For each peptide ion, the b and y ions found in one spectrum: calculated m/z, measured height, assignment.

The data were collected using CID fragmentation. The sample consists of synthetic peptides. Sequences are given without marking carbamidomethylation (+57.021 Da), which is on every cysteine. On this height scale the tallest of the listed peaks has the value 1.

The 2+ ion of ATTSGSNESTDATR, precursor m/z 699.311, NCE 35
- 650.310;1.00 y6
- 613.268;0.71 y12++
- 1037.449;0.42 y10
- 563.278;0.34 y5
- 462.231;0.26 y4
- 893.396;0.25 y8
- 1124.481;0.25 y11
- 980.428;0.20 y9
- 619.268;0.18 b7
- 779.353;0.15 y7
- 663.792;0.13 y13++
- 347.204;0.11 y3
- 936.391;0.09 b10
- 1122.455;0.07 b12
- 748.311;0.05 b8
- 1223.502;0.05 b13
- 835.343;0.04 b9
- 276.167;0.03 y2
- 418.193;0.02 b5

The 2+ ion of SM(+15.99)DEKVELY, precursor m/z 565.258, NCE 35
- 948.434;1.00 b8
- 474.721;0.73 b8++
- 835.350;0.54 b7
- 895.441;0.31 y7
- 182.081;0.30 y1
- 295.165;0.26 y2
- 479.144;0.15 b4
- 706.308;0.12 b6
- 235.075;0.08 b2
- 418.179;0.08 b7++
- 607.239;0.05 b5
- 651.371;0.05 y5
- 780.414;0.05 y6
- 350.102;0.03 b3
- 424.208;0.03 y3
- 521.742;0.03 y8++
- 523.276;0.03 y4
- 448.224;0.02 y7++

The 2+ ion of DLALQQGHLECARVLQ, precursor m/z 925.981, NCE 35
- 852.946;1.00 b15++
- 746.398;0.44 y6
- 796.404;0.43 b14++
- 1182.605;0.39 y10
- 868.467;0.31 y15++
- 875.440;0.29 y7
- 988.524;0.23 y8
- 776.407;0.20 y13++
- 811.925;0.18 y14++
- 1310.663;0.18 y11
- 1105.564;0.17 b10
- 1125.583;0.17 y9
- 863.437;0.16 b8
- 976.521;0.16 b9
- 1438.722;0.09 y12
- 515.330;0.07 y4
- 300.155;0.06 b3
- 586.367;0.06 y5
- 1336.631;0.06 b12
- 1265.594;0.05 b11
- 413.239;0.03 b4
- 541.298;0.03 b5
- 655.835;0.03 y11++
- 669.357;0.03 b6
- 719.865;0.03 y12++
- 726.378;0.03 b7
- 633.301;0.02 b11++
- 1492.733;0.02 b13
- 1551.806;0.01 y13

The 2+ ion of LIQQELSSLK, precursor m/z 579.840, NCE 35
- 932.505;1.00 y8
- 466.756;0.95 y8++
- 804.446;0.53 y7
- 434.261;0.43 y4
- 676.388;0.22 y6
- 347.229;0.21 y3
- 227.175;0.19 b2
- 547.345;0.19 y5
- 725.419;0.17 b6
- 355.234;0.13 b3
- 523.298;0.12 y9++
- 612.335;0.10 b5
- 812.451;0.09 b7
- 483.293;0.06 b4
- 1012.567;0.04 b9
- 260.197;0.03 y2
- 899.483;0.02 b8
- 1045.589;0.02 y9

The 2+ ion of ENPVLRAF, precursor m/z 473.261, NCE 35
- 351.719;1.00 y6++
- 393.224;0.80 y3
- 702.430;0.74 y6
- 506.309;0.51 y4
- 166.086;0.31 y1
- 244.093;0.22 b2
- 237.123;0.17 y2
- 390.722;0.12 b7++
- 780.436;0.09 b7
- 605.377;0.06 y5
- 440.214;0.04 b4
- 553.298;0.04 b5
- 709.399;0.04 b6
- 355.203;0.03 b6++
- 341.146;0.02 b3
- 408.740;0.02 y7++
- 816.473;0.02 y7

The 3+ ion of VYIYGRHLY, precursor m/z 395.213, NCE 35
- 461.251;1.00 y7++
- 542.782;0.67 y8++
- 263.139;0.11 b2
- 404.709;0.06 y6++
- 295.165;0.02 y2
- 445.238;0.02 b7++
- 501.780;0.02 b8++
- 645.347;0.02 y5
- 808.410;0.02 y6
- 182.081;0.01 y1

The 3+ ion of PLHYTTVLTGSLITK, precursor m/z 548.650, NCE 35
- 542.295;1.00 b10++
- 618.382;0.57 y6
- 513.785;0.55 b9++
- 719.430;0.54 y7
- 463.261;0.37 b8++
- 812.430;0.29 b7
- 416.761;0.24 y8++
- 406.719;0.22 b7++
- 832.514;0.19 y8
- 360.219;0.18 y7++
- 925.514;0.11 b8
- 561.361;0.08 y5
- 713.362;0.08 b6
- 698.895;0.05 b13++
- 749.419;0.05 b14++
- 348.203;0.04 b3
- 642.353;0.04 b12++
- 248.160;0.03 y2
- 361.245;0.03 y3
- 474.329;0.03 y4
- 511.266;0.03 b4
- 612.314;0.03 b5
- 306.661;0.02 b5++
- 357.184;0.02 b6++
- 585.811;0.02 b11++
- 466.295;0.01 y9++
- 648.874;0.01 y12++

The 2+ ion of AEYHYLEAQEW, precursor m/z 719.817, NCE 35
- 617.772;1.00 b10++
- 1105.495;0.92 b9
- 1234.537;0.81 b10
- 906.399;0.67 b7
- 977.436;0.46 b8
- 777.357;0.37 b6
- 533.235;0.26 y4
- 334.140;0.24 y2
- 553.251;0.21 b9++
- 662.278;0.18 y5
- 462.198;0.14 y3
- 664.273;0.09 b5
- 619.777;0.07 y9++
- 938.425;0.06 y7
- 205.097;0.05 y1
- 489.222;0.05 b8++
- 501.209;0.05 b4
- 775.362;0.05 y6
- 1238.548;0.04 y9
- 684.299;0.02 y10++
- 453.703;0.01 b7++

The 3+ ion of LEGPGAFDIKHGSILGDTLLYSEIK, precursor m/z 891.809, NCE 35
- 1138.599;1.00 y10
- 1216.147;0.90 y23++
- 768.414;0.85 b15++
- 854.439;0.80 b17++
- 1139.110;0.74 y21++
- 1075.081;0.72 y19++
- 711.872;0.49 b14++
- 1207.616;0.49 b23++
- 1251.683;0.44 y11
- 865.503;0.41 y7
- 752.419;0.36 y6
- 1001.546;0.36 y18++
- 944.033;0.33 y17++
- 966.551;0.33 y8
- 1018.047;0.33 b20++
- 823.443;0.31 y15++
- 1099.578;0.28 b21++
- 639.335;0.26 y5
- 796.925;0.26 b16++
- 961.505;0.26 b19++
- 1110.599;0.26 y20++
- 1187.636;0.26 y22++
- 1081.578;0.21 y9
- 787.362;0.18 b8
- 655.330;0.15 b13++
- 1280.668;0.15 y24++
- 476.271;0.10 y4
- 525.267;0.10 b6
- 754.914;0.10 y14++
- 1143.094;0.10 b22++
- 1264.158;0.10 b24++
- 1364.767;0.10 y12
- 1508.821;0.10 y14
- 611.814;0.08 b12++
- 672.335;0.08 b7
- 900.446;0.08 b9
- 904.963;0.08 b18++
- 389.239;0.05 y3
- 583.304;0.05 b11++
- 626.345;0.05 y11++
- 726.403;0.05 y13++
- 1028.541;0.05 b10
- 1165.600;0.05 b11
- 1222.621;0.05 b12
- 1451.799;0.05 y13
- 260.197;0.03 y2
- 300.155;0.03 b3
- 454.230;0.03 b5
- 514.774;0.03 b10++
- 541.292;0.03 y9++
- 682.887;0.03 y12++

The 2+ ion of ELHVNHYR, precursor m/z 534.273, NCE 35
- 413.209;1.00 y6++
- 589.284;0.37 y4
- 469.751;0.28 y7++
- 688.353;0.27 y5
- 380.193;0.16 b3
- 475.241;0.15 y3
- 338.182;0.10 y2
- 479.261;0.10 b4
- 175.119;0.06 y1
- 825.411;0.06 y6
- 893.426;0.05 b7
- 593.304;0.04 b5
- 243.134;0.03 b2
- 730.363;0.03 b6
- 344.680;0.02 y5++
- 240.134;0.01 b4++
- 938.495;0.01 y7

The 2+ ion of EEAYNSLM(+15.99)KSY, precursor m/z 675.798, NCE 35
- 585.261;1.00 b10++
- 657.328;0.80 y5
- 858.403;0.41 y7
- 544.244;0.34 y4
- 397.208;0.31 y3
- 541.745;0.27 b9++
- 744.360;0.27 y6
- 269.113;0.19 y2
- 1092.503;0.19 y9
- 1082.482;0.18 b9
- 511.237;0.14 y8++
- 546.755;0.14 y9++
- 954.387;0.14 b8
- 1021.466;0.13 y8
- 1169.514;0.13 b10
- 607.236;0.09 b5
- 259.092;0.08 b2
- 493.193;0.07 b4
- 330.130;0.05 b3
- 807.352;0.04 b7
- 694.268;0.03 b6
- 429.705;0.01 y7++